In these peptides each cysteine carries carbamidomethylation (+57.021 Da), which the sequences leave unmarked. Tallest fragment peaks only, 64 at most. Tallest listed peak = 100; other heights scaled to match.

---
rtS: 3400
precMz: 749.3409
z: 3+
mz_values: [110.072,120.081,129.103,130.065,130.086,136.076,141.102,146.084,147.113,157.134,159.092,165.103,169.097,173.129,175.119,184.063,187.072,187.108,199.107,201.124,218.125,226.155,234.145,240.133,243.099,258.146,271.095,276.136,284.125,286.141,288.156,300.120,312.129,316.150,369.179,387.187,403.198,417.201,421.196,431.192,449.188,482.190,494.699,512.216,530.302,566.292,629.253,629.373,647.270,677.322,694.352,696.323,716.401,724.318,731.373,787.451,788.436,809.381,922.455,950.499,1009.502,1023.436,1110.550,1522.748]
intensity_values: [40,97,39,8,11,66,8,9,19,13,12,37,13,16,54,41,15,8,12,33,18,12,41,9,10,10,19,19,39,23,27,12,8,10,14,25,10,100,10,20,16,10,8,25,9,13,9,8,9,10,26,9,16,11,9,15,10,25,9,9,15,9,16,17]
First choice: FQSSHHPSDITSLDQYVER
Match probability: 0.90
Modifications: none
Molecular formula: C97H144N28O34
Calculated monoisotopic mass: 2245.0400 Da
Precursor mass error: -17.4 ppm
Explained intensity: 47%
Bond coverage: 10 of 18
Source protein: Histidine kinase/HSP90-like ATPase domain-containing protein (HSP90B1, A0ABI7Y6C6)
Position in protein: 512-530
Species: Felis catus
Order taken from the database: F1-Q2, S3-H6, P7-D9, Y16-E18
Peak identities: 175.119 (y1) | 566.292 (y4) | 694.352 (y5) | 809.381 (y6) | 922.455 (y7) | 1009.502 (y8) | 1110.550 (y9) | 1522.748 (y13) | 276.136 (b2) | 724.318 (b6) | 1023.436 (b9) | 512.216 (b9++) | 677.322 (y5-NH3) | 696.323 (a6) | 300.120 (internal PSD) | 312.129 (internal SSH) | 316.150 (internal SDI) | 417.201 (internal SDIT) | 449.188 (internal SSHH) | 110.072 (imm H) | 120.081 (imm F) | 136.076 (imm Y)

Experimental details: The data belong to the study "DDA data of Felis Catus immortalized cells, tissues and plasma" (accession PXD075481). The sample under study is from Felis catus. The sample: material: brain tissue; health: healthy. The sample was digested using trypsin. Setup: Q Exactive HF, HCD.